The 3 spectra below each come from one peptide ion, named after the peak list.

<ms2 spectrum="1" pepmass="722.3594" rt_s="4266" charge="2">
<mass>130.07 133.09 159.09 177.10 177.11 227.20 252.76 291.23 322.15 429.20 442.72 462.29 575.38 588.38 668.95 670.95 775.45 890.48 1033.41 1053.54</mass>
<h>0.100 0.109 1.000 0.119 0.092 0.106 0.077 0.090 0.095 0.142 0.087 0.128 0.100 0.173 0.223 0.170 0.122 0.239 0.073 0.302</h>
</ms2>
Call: GFWYDAEITTLK (0.90)
Monoisotopic mass: 1442.7082 Da | Precursor mass error: -2.7 ppm | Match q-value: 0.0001 | From protein: E3 ubiquitin-protein ligase UHRF2 (Uhrf2, Q7TMI3) | Protein positions: 262-273
Interpreted peaks: 159.09 -> imm W, 177.10 -> a2+, 429.20 -> internal-DAEI, 462.29 -> y4+, 575.38 -> y5+, 775.45 -> y7+, 890.48 -> y8+, 1053.54 -> y9+

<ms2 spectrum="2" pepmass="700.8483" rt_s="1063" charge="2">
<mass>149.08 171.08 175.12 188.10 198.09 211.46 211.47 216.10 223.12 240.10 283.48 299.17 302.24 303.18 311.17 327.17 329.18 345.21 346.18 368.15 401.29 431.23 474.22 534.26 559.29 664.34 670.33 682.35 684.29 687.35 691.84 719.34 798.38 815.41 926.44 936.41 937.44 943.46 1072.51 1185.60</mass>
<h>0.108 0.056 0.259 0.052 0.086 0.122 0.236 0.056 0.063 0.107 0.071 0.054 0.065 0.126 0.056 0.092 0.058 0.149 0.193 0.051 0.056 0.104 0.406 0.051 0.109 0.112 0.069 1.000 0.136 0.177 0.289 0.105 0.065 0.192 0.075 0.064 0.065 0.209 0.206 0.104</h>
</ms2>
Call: QSLEQQQQQQR (0.99)
Monoisotopic mass: 1399.6804 Da | Precursor mass error: +1.2 ppm | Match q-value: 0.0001
Interpreted peaks: 175.12 -> y1+, 188.10 -> a2+, 198.09 -> b2-H2O+, 216.10 -> b2+, 303.18 -> y2+, 311.17 -> b3-H2O+, 329.18 -> b3+, 431.23 -> y3+, 559.29 -> y4+, 670.33 -> y5-NH3+, 687.35 -> y5+, 691.84 -> p-H2O++, 798.38 -> y6-NH3+, 815.41 -> y6+, 926.44 -> y7-NH3+, 943.46 -> y7+, 1072.51 -> y8+, 1185.60 -> y9+

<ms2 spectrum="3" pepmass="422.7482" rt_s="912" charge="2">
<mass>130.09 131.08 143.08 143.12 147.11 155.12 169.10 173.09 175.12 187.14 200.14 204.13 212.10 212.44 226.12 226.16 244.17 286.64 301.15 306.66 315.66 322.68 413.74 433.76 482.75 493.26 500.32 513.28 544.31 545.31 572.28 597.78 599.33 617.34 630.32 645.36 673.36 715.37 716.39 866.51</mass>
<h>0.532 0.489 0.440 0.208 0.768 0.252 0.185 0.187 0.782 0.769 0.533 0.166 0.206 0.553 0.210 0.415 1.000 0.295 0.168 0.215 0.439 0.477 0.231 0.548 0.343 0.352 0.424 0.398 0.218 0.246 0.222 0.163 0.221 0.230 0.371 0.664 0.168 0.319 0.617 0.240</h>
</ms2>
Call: KATGAATPK (0.99)
Monoisotopic mass: 843.4814 Da | Precursor mass error: +0.5 ppm | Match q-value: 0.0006
Interpreted peaks: 130.09 -> y1-NH3+, 147.11 -> y1+, 200.14 -> b2+, 226.16 -> y2-H2O+, 244.17 -> y2+, 301.15 -> internal-ATGA, 413.74 -> p-H2O++, 544.31 -> y6+, 645.36 -> y7+, 716.39 -> y8+

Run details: Sample origin: Mus musculus. The study asks which proteins interact with the ubiquitin ligase Uhrf2 in hepatocytes, since Uhrf2 regulates liver regeneration. AML12 cells with doxycycline-inducible Uhrf2-BioID were biotin-labelled, some also treated with the proteasome inhibitor MG-132, and biotinylated proteins were pulled down with streptavidin for mass spectrometry. Cells lysed in BioID buffer; biotinylated proteins captured on streptavidin Dynabeads, washed, on-bead trypsin digestion overnight; peptides in 3% acetonitrile/0.1% formic acid analysed by LC-MS/MS on a Q Exactive HF. Sample conditions: strain: AML12; material: hepatocyte cell line cells; genotype: doxycycline-inducible Uhrf2-BioID; treatment: doxycycline + MG-132; dose: doxycycline 10 ug/ml, MG-132 5 uM; medium: DMEM, 10% FBS, 1% penicillin/streptomycin, 50 uM biotin; extract: streptavidin pull-down of biotinylated proteins. The proteins were cleaved with trypsin. Which instrument? Q Exactive HF.